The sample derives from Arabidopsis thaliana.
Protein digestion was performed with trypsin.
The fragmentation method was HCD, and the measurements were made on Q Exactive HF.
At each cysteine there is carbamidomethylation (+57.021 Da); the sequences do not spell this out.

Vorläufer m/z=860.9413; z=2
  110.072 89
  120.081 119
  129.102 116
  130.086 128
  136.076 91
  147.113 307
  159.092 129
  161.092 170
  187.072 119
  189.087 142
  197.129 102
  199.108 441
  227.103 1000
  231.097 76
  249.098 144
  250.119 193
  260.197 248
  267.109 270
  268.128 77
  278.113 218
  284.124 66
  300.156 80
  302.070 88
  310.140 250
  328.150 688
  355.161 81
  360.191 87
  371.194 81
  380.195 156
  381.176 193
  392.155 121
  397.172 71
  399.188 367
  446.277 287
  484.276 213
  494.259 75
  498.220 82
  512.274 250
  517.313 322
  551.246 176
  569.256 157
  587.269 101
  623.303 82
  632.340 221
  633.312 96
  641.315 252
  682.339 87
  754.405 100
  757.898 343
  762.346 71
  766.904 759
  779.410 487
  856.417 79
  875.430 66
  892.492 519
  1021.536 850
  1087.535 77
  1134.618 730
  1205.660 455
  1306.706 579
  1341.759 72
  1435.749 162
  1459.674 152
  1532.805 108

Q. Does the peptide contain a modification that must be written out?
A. The answer is no.

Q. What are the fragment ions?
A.
- 147.113: y1
- 260.197: y2
- 446.277: y3
- 517.313: y4
- 632.340: y5
- 779.410: y6
- 892.492: y7
- 1021.536: y8
- 1134.618: y9
- 1205.660: y10
- 1306.706: y11
- 1435.749: y12
- 1532.805: y13
- 766.904: y13++
- 189.087: b2
- 587.269: b6
- 129.102: y1-H2O
- 130.086: y1-NH3
- 757.898: y13-H2O++
- 268.128: b3-H2O
- 397.172: b4-H2O
- 498.220: b5-H2O
- 569.256: b6-H2O
- 682.339: b7-H2O
- 161.092: a2
- 187.072: internal DA
- 199.108: internal PE-CO
- 227.103: internal PE
- 231.097: internal ET
- 310.140: internal PET-H2O
- 328.150: internal PET
- 399.188: internal PETA
- 512.274: internal PETAL
- 641.315: internal PETALE
- 120.081: imm(F)
- 159.092: imm(W)

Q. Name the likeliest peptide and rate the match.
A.
#1 TSPETALEIFDAWIK, confident

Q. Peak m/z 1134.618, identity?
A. m/z 1134.618: y9, the last 9 residues (LEIFDAWIK), charge 1+.

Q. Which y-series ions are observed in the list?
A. y1, y2, y3, y4, y5, y6, y7, y8, y9, y10, y11, y12 and y13.